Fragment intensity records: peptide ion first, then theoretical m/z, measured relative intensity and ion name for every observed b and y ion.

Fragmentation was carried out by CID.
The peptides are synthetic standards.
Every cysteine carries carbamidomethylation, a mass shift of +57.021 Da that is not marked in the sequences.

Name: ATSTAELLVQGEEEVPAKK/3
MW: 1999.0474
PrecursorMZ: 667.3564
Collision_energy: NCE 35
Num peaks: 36
222.152 1 y4(2+)
260.124 1 b3
275.208 1 y2
336.208 1 y6(2+)
361.172 1 b4
400.729 1 y7(2+)
432.209 3 b5
443.298 6 y4
465.251 1 y8(2+)
493.761 6 y9(2+)
542.366 1 y5
557.791 8 y10(2+)
561.251 3 b6
607.325 17 y11(2+)
663.867 1 y12(2+)
671.409 1 y6
674.336 1 b7
720.409 18 y13(2+)
784.930 53 y14(2+)
787.420 3 b8
800.451 2 y7
820.449 40 y15(2+)
870.973 33 y16(2+)
886.488 2 b9
914.489 100 y17(2+)
927.478 1 b18(2+)
929.494 1 y8
965.012 5 y18(2+)
986.515 2 y9
1014.547 1 b10
1071.568 1 b11
1114.574 1 y10
1200.611 1 b12
1213.642 1 y11
1326.726 1 y12
1458.696 1 b14

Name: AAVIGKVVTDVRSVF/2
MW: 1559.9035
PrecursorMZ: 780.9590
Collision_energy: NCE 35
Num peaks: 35
242.150 5 b3
320.213 1 b7(2+)
352.187 1 y3
355.234 5 b4
412.219 6 y7(2+)
412.255 6 b5
461.753 1 y8(2+)
477.785 1 b10(2+)
508.288 9 y4
511.287 1 y9(2+)
527.319 2 b11(2+)
540.350 7 b6
575.335 8 y10(2+)
603.846 7 y11(2+)
605.369 8 b12(2+)
607.356 100 y5
639.419 27 b7
648.885 8 b13(2+)
660.388 17 y12(2+)
709.922 12 y13(2+)
722.383 13 y6
738.487 17 b8
823.431 28 y7
839.535 7 b9
922.499 49 y8
954.562 55 b10
1021.568 52 y9
1053.630 4 b11
1149.663 11 y10
1206.684 27 y11
1209.731 1 b12
1296.763 1 b13
1319.768 6 y12
1395.832 1 b14
1418.837 1 y13

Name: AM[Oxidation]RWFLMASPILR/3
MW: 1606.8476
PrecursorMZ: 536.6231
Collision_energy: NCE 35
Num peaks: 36
175.119 2 y1
201.147 1 y3(2+)
219.080 1 b2
249.674 10 y4(2+)
281.134 6 b4(2+)
288.203 2 y2
293.190 6 y5(2+)
328.708 2 y6(2+)
354.668 4 b5(2+)
375.181 2 b3
394.228 10 y7(2+)
401.287 6 y3
411.210 21 b6(2+)
450.770 4 y8(2+)
476.730 47 b7(2+)
498.340 63 y4
512.249 47 b8(2+)
524.305 4 y9(2+)
555.765 100 b9(2+)
561.260 3 b4
585.372 35 y5
604.291 1 b10(2+)
617.344 1 y10(2+)
656.409 41 y6
660.833 1 b11(2+)
695.395 2 y11(2+)
708.329 7 b5
717.375 4 b12(2+)
768.913 1 y12(2+)
787.449 17 y7
821.413 18 b6
900.534 2 y8
952.453 5 b7
1023.490 3 b8
1047.602 1 y9
1110.522 2 b9

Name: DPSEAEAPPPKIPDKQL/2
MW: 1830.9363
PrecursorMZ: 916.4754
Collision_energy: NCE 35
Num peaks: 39
260.160 1 y2
300.119 1 b3
388.255 2 y3
429.162 2 b4
500.199 2 b5
503.282 1 y4
518.313 1 y9(2+)
560.269 1 b11(2+)
566.840 3 y10(2+)
600.335 15 y5
602.358 1 y11(2+)
629.241 8 b6
665.338 1 b13(2+)
666.880 1 y12(2+)
700.278 32 b7
702.398 2 y13(2+)
713.419 4 y6
766.920 4 y14(2+)
786.899 2 b15(2+)
797.331 3 b8
810.436 7 y15(2+)
841.514 4 y7
850.928 19 b16(2+)
858.962 100 y16(2+)
894.384 2 b9
938.567 2 y8
991.437 1 b10
1035.620 8 y9
1119.532 2 b11
1132.672 67 y10
1203.710 9 y11
1232.616 18 b12
1329.668 1 b13
1332.752 3 y12
1403.789 2 y13
1444.695 3 b14
1532.832 1 y14
1572.790 2 b15
1619.864 1 y15

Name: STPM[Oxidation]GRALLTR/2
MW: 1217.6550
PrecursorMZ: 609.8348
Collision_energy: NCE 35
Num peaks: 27
175.119 25 y1
189.087 8 b2
276.167 28 y2
286.140 3 b3
287.190 5 y5(2+)
323.652 2 b6(2+)
359.171 1 b7(2+)
365.240 7 y6(2+)
389.251 19 y3
393.751 37 y7(2+)
433.175 5 b4
467.269 11 y8(2+)
472.255 22 b9(2+)
490.197 4 b5
502.335 29 y4
515.795 100 y9(2+)
566.319 43 y10(2+)
573.372 71 y5
646.298 19 b6
717.335 14 b7
729.473 4 y6
786.494 6 y7
830.419 54 b8
933.530 6 y8
943.503 29 b9
1030.583 6 y9
1044.551 85 b10

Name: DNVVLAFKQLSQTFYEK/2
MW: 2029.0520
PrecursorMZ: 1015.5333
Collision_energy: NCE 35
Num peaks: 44
329.146 24 b3
428.214 21 b4
439.219 24 y3
444.253 1 b8(2+)
508.258 1 y8(2+)
508.282 1 b9(2+)
541.298 16 b5
572.288 1 y9(2+)
586.287 23 y4
608.340 2 b11(2+)
612.335 28 b6
636.335 3 y10(2+)
672.370 6 b12(2+)
687.335 39 y5
709.869 2 y11(2+)
722.893 9 b13(2+)
745.388 12 y12(2+)
759.404 24 b7
796.428 3 b14(2+)
801.930 44 y13(2+)
815.393 25 y6
851.464 51 y14(2+)
877.959 2 b15(2+)
887.499 9 b8
900.998 14 y15(2+)
902.425 91 y7
942.481 6 b16(2+)
958.020 83 y16(2+)
1015.509 1 y8
1015.557 1 b9
1128.641 36 b10
1143.568 97 y9
1215.673 12 b11
1271.663 86 y10
1343.732 19 b12
1418.731 100 y11
1444.779 9 b13
1489.769 91 y12
1591.848 10 b14
1602.853 48 y13
1701.921 10 y14
1754.911 9 b15
1800.990 1 y15
1883.954 7 b16

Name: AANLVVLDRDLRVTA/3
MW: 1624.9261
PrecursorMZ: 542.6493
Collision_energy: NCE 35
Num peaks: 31
191.103 1 y2
223.640 1 y4(2+)
257.124 10 b3
280.182 1 y5(2+)
290.171 1 y3
370.208 17 b4
415.746 3 y7(2+)
446.272 2 y4
469.277 16 b5
473.259 11 y8(2+)
476.782 11 b9(2+)
529.801 16 y9(2+)
534.296 2 b10(2+)
559.356 5 y5
568.345 4 b6
579.336 72 y10(2+)
590.838 1 b11(2+)
628.870 100 y11(2+)
668.888 1 b12(2+)
674.383 8 y6
681.429 3 b7
685.412 27 y12(2+)
718.423 3 b13(2+)
742.433 75 y13(2+)
768.946 9 b14(2+)
777.952 10 y14(2+)
796.456 1 b8
830.484 1 y7
945.511 1 y8
952.557 1 b9
1067.584 1 b10

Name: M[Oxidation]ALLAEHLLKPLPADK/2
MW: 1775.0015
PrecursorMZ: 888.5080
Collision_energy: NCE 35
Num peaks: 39
262.140 1 y2
332.164 7 b3
333.177 2 y3
430.230 36 y4
441.276 1 y8(2+)
445.248 3 b4
448.239 1 b8(2+)
516.285 2 b5
543.314 3 y5
566.348 2 y10(2+)
617.355 2 b11(2+)
630.869 2 y11(2+)
640.366 61 y6
645.328 6 b6
666.388 4 y12(2+)
673.897 4 b12(2+)
722.930 14 y13(2+)
757.942 7 b14(2+)
768.461 27 y7
779.472 14 y14(2+)
782.387 12 b7
814.990 2 y15(2+)
815.455 100 b15(2+)
881.545 12 y8
895.471 14 b8
994.630 13 y9
1008.555 39 b9
1131.688 25 y10
1136.650 33 b10
1233.702 1 b11
1260.731 11 y11
1331.768 16 y12
1346.786 26 b12
1443.839 1 b13
1444.852 7 y13
1514.876 1 b14
1557.936 1 y14
1628.973 1 y15
1629.903 1 b15

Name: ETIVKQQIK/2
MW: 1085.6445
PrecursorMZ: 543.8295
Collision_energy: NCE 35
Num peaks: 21
231.098 10 b2
260.197 12 y2
286.176 3 b5(2+)
322.708 7 y5(2+)
344.182 20 b3
372.242 18 y6(2+)
388.255 16 y3
414.235 10 b7(2+)
428.784 74 y7(2+)
443.250 17 b4
470.777 23 b8(2+)
479.308 100 y8(2+)
516.314 75 y4
571.345 4 b5
644.409 95 y5
699.404 7 b6
743.477 72 y6
827.462 19 b7
856.561 19 y7
940.546 44 b8
957.609 8 y8

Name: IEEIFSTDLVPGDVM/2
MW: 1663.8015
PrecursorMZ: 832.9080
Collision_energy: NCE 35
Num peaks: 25
243.134 1 b2
249.127 1 y2
364.154 1 y3
372.177 1 b3
421.175 1 y4
485.261 1 b4
518.228 89 y5
617.296 7 y6
632.329 3 b5
719.361 2 b6
730.380 1 y7
820.409 2 b7
845.407 1 y8
935.436 1 b8
946.455 1 y9
1033.487 3 y10
1048.520 6 b9
1147.588 100 b10
1180.555 2 y11
1244.641 1 b11
1293.640 1 y12
1301.662 1 b12
1416.689 2 b13
1422.682 1 y13
1515.758 1 b14

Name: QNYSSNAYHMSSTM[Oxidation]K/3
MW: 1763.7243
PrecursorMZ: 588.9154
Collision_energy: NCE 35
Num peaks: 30
198.102 5 y3(2+)
243.109 3 b2
285.134 1 y5(2+)
294.148 1 y2
350.654 1 y6(2+)
395.196 1 y3
406.172 2 b3
419.183 12 y7(2+)
500.715 15 y8(2+)
533.223 3 b9(2+)
536.234 18 y9(2+)
569.260 7 y5
580.236 68 b5
593.255 3 y10(2+)
636.771 73 y11(2+)
642.259 2 b11(2+)
680.287 100 y12(2+)
685.775 1 b12(2+)
694.279 2 b6
700.300 5 y6
736.299 2 b13(2+)
761.819 56 y13(2+)
809.817 2 b14(2+)
818.840 6 y14(2+)
837.359 7 y7
928.380 1 b8
1000.423 1 y8
1065.438 1 b9
1071.460 1 y9
1196.479 1 b10

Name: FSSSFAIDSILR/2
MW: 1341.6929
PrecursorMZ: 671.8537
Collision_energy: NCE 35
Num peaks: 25
235.108 8 b2
288.203 10 y2
322.140 2 b3
394.237 1 y7(2+)
401.287 8 y3
409.172 3 b4
467.771 3 y8(2+)
488.319 26 y4
511.287 3 y9(2+)
554.803 6 y10(2+)
556.240 14 b5
598.320 2 y11(2+)
603.346 80 y5
627.277 13 b6
716.430 65 y6
740.361 12 b7
787.467 100 y7
855.388 10 b8
934.536 37 y8
942.420 3 b9
1021.568 18 y9
1055.504 3 b10
1108.600 30 y10
1168.589 5 b11
1195.632 4 y11

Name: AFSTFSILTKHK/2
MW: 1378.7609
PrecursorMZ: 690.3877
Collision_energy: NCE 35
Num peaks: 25
219.113 5 b2
284.172 16 y2
306.145 4 b3
370.245 1 y6(2+)
407.193 4 b4
412.267 7 y3
487.295 9 y8(2+)
513.314 21 y4
537.819 8 y9(2+)
554.261 16 b5
581.335 51 y10(2+)
617.335 31 b11(2+)
626.398 100 y5
641.293 20 b6
654.869 22 y11(2+)
739.482 17 y6
754.377 4 b7
826.515 40 y7
867.461 7 b8
968.509 8 b9
973.583 22 y8
1074.631 11 y9
1096.604 9 b10
1161.663 18 y10
1233.663 18 b11

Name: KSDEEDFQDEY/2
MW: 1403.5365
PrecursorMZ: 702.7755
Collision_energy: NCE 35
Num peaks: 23
216.134 1 b2
295.127 1 b5(2+)
311.124 4 y2
331.161 2 b3
352.640 1 b6(2+)
426.151 13 y3
426.175 13 b7(2+)
460.204 7 b4
490.204 7 b8(2+)
547.717 23 b9(2+)
554.209 16 y4
589.246 26 b5
612.239 100 b10(2+)
704.273 1 b6
816.305 10 y6
851.342 41 b7
945.347 6 y7
979.400 74 b8
1074.390 1 y8
1094.427 37 b9
1189.417 1 y9
1223.470 60 b10
1276.449 1 y10